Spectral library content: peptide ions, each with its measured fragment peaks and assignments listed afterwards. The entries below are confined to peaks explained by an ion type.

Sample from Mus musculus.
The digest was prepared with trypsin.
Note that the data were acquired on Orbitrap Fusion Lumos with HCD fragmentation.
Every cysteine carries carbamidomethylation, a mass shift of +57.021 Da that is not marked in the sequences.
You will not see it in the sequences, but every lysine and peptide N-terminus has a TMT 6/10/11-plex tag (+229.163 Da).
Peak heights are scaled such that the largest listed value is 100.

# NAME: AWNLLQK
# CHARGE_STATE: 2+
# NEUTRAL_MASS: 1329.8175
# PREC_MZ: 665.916
#mz  Abund  Ion
159.092  5  imm(W)
228.134  2  int(NL)
230.170  100  whole tag
273.212  30  a1
301.130  8  int(WN)
301.207  55  b1
376.276  43  y1
414.214  5  int(WNL)
459.292  13  a2
486.324  4  y2-H2O
487.286  28  b2
487.309  6  y2-NH3
504.334  46  y2
573.335  11  a3
601.329  77  b3
617.418  47  y3
656.911  3  p-H2O 2+
657.403  23  p-NH3 2+
686.419  24  a4
714.414  64  b4
730.502  28  y4
799.502  9  a5
827.498  44  b5
844.543  32  y5
927.562  5  a6
955.556  26  b6
1013.597  3  y6-NH3
1030.624  38  y6
$$$$
How sure: very strong, 99%

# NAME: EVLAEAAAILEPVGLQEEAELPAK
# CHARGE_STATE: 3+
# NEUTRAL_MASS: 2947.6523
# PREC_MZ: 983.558
#mz  Abund  Ion
230.170  44  whole tag
242.150  7  int(LQ)
254.150  15  int(PVG)
258.108  7  int(QE)
359.212  7  b1
376.276  70  y1
447.313  13  y2
458.281  9  b2
544.366  100  y3
571.365  16  b3
642.403  21  b4
657.451  26  y4
771.445  40  b5
786.492  12  y5
842.483  40  b6
857.531  9  y6
913.519  46  b7
986.573  16  y7
1097.641  37  b9
1115.618  12  y8
1210.721  12  b10
1339.766  27  b11
1609.898  11  y13
$$$$
How sure: very strong, 99%

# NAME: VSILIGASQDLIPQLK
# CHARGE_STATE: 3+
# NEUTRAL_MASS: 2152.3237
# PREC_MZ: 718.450
#mz  Abund  Ion
198.087  2  int(SQ-H2O)
198.124  3  int(PQ-CO)
216.098  8  int(SQ)
226.118  10  int(PQ)
230.170  9  whole tag
244.092  6  int(QD)
329.238  5  b1
331.125  16  int(SQD)
339.203  2  int(IPQ)
349.226  2  y4-NH3 2+
357.739  10  y4 2+
376.276  20  y1
402.162  2  int(ASQD)
416.271  6  b2
489.360  28  y2
501.360  4  a3
511.343  2  b3-H2O
529.355  20  b3
600.392  6  y3-NH3
614.445  2  a4
617.418  13  y3
642.439  51  b4
714.471  100  y4
727.528  2  a5
755.522  38  b5
812.544  28  b6
827.555  5  y5
855.585  2  a7
883.581  22  b7
970.613  7  b8
1196.679  2  b10-NH3
1213.698  20  b10
1214.700  25  b10 isotope
1326.782  6  b11
1327.785  7  b11 isotope
$$$$
How sure: very strong, 99%

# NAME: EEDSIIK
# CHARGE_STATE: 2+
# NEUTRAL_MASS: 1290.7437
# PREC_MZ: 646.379
#mz  Abund  Ion
230.170  80  whole tag
331.218  16  a1
359.213  31  b1
376.276  72  y1
460.261  9  a2
488.255  23  b2
489.360  39  y2
602.444  14  y3
603.283  100  b3
637.374  17  p-H2O 2+
662.319  5  a4
672.305  8  b4-H2O
689.476  74  y4
690.314  63  b4
775.403  32  a5
785.388  12  b5-H2O
803.398  75  b5
804.503  25  y5
888.489  5  a6
915.535  4  y6-H2O
916.482  54  b6
933.545  28  y6
$$$$
How sure: very strong, 99%

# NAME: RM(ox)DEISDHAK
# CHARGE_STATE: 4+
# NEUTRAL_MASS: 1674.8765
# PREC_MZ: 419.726
#mz  Abund  Ion
193.639  5  b1 2+
230.170  33  whole tag
292.689  12  y3 2+
322.114  4  int(SDH-H2O)
324.670  5  b3 2+
340.125  4  int(SDH)
376.275  66  y1
384.715  3  y5-H2O 2+
389.195  6  b4 2+
393.719  3  y5 2+
447.312  100  y2
546.763  10  b7 2+
584.371  5  y3
699.399  3  y4
713.375  4  b4-CH4SO
786.429  4  y5
$$$$
How sure: very strong, 99%

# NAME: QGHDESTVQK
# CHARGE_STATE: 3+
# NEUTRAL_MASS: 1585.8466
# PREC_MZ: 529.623
#mz  Abund  Ion
230.170  32  whole tag
276.658  45  b3 2+
334.172  100  b4 2+
376.276  72  y1
398.693  73  b5 2+
415.251  19  b2
433.204  38  b6-H2O 2+
442.209  35  b6 2+
483.729  10  b7-H2O 2+
487.308  26  y2-NH3
504.335  99  y2
524.313  10  a3
552.310  15  b3
603.403  45  y3
667.336  19  b4
704.451  14  y4
791.481  12  y5
796.380  13  b5
966.442  13  b7-H2O
$$$$
How sure: very strong, 98%